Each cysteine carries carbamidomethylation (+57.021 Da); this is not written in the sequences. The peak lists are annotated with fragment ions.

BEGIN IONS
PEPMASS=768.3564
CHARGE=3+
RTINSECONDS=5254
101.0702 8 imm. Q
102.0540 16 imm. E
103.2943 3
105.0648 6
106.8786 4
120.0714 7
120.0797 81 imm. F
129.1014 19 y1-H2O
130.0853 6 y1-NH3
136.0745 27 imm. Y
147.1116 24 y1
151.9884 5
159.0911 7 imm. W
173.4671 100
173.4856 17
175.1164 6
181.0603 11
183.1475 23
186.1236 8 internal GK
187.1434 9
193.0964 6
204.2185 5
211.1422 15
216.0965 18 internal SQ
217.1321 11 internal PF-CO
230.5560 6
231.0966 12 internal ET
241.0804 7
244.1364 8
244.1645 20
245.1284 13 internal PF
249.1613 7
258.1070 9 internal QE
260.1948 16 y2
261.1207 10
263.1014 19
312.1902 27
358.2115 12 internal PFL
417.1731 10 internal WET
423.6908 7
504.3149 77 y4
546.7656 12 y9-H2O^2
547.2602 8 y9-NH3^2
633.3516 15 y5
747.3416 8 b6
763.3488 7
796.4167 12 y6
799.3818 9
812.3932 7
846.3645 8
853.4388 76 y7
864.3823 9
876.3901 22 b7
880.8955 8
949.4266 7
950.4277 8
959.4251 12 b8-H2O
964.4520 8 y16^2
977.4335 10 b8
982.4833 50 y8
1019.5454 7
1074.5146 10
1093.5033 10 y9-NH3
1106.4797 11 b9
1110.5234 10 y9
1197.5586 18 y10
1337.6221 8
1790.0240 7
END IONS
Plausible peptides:
1. [Carbamyl]-AFNGKWETESQEGYEPFLK, medium, 80%
2. another sequence or form, very low, 20%

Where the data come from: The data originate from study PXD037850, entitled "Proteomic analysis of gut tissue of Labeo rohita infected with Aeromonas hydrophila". organism=Labeo rohita. Recorded for this sample: material: intestine tissue; treatment: vehicle (PBS injection); time: 48 hours post infection. Protein cleavage by trypsin. Note that the data were acquired on Orbitrap Fusion with HCD fragmentation.